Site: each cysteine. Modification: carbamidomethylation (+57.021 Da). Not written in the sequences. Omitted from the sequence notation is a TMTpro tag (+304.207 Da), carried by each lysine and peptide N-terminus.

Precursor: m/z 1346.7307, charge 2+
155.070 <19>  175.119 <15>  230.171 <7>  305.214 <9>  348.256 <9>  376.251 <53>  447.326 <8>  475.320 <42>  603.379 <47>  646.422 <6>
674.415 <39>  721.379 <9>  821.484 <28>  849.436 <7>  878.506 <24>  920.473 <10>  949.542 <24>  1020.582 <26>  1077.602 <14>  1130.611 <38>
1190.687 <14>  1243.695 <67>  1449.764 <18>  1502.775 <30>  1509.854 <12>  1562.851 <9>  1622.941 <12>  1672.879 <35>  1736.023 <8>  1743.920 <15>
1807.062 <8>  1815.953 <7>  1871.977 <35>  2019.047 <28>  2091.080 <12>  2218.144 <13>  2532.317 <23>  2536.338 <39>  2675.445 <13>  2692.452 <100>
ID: AVQAFGAAGLGSDLPLAQAFAWAR
Chance of being right: 99%
Other contenders: none found
Modifications: only the fixed ones
Chemical formula: C118[13C]7H191N31[15N]2O33
Calculated mass: 2691.4458 Da
Explained intensity: 83%
Bond coverage: 16 of 23
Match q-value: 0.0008
Protein: Acyl-CoA dehydrogenase family member 10 (ACAD10, A0A9F3W271)
Identified fragments:
y1: 175.12
cleaved tag: 305.21
a1: 348.26
b1: 376.25
a2: 447.33
b2: 475.32
b3: 603.38
a4: 646.42
b4: 674.42
y6: 721.38
b5: 821.48
y7: 849.44
b6: 878.51
y8: 920.47
b7: 949.54
b8: 1020.58
b9: 1077.60
y10: 1130.61
b10: 1190.69
y11: 1243.70
b13: 1449.76
y14: 1502.78
b14: 1562.85
y16: 1672.88
y17: 1743.92
y19: 1871.98
y20: 2019.05
y22: 2218.14
precursor: 2692.45

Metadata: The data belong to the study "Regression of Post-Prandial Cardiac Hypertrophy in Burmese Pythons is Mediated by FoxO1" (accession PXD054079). The origin of the sample is Python bivittatus. Protease: trypsin. What were the spectra measured on? Q Exactive HF-X. The software merged each recognised isotope cluster into one peak at charge 1.